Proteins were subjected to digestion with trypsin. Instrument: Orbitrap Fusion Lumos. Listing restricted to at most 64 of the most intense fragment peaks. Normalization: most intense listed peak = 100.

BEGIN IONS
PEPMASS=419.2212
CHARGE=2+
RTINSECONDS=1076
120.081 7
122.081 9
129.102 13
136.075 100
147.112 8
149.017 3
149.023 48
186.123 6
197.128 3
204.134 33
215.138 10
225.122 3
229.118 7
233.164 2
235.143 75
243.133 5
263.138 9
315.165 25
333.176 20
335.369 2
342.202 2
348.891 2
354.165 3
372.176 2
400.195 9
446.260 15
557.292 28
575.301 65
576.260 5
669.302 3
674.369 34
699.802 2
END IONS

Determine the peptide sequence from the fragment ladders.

Precursor m/z = 419.2212, charge = 2+, neutral mass = 836.428 Da.

y series, C-terminal residue first, counted from water plus a proton (19.018):
y1 147.112: +128.094 = K
y2 204.134: +57.022 = G
y3 333.176: +129.042 = E
y4 446.260: +113.084 = L/I
y5 575.301: +129.041 = E
y6 674.369: +99.068 = V
Mass difference, last y ion to MH+: 163.07 = Y

Calculated mass 836.428 Da; matched peptide YVELEGK. The masses do not tell L from I, so that choice is not read from the ladders.

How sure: confident
Matched peaks: 136.075 -> immonium Y, 235.143 -> a2, 575.301 -> y5, 674.369 -> y6, 204.134 -> y2, 557.292 -> y5-H2O, 315.165 -> y3-H2O, 333.176 -> y3, 446.260 -> y4, 129.102 -> y1-H2O, 215.138 -> internal-EL-CO, 263.138 -> b2, 147.112 -> y1, 229.118 -> internal-VE, 186.123 -> y2-H2O, 243.133 -> internal-EL, 225.122 -> internal-EL-H2O, 354.165 -> internal-ELE-H2O, 372.176 -> internal-ELE, 342.202 -> internal-VEL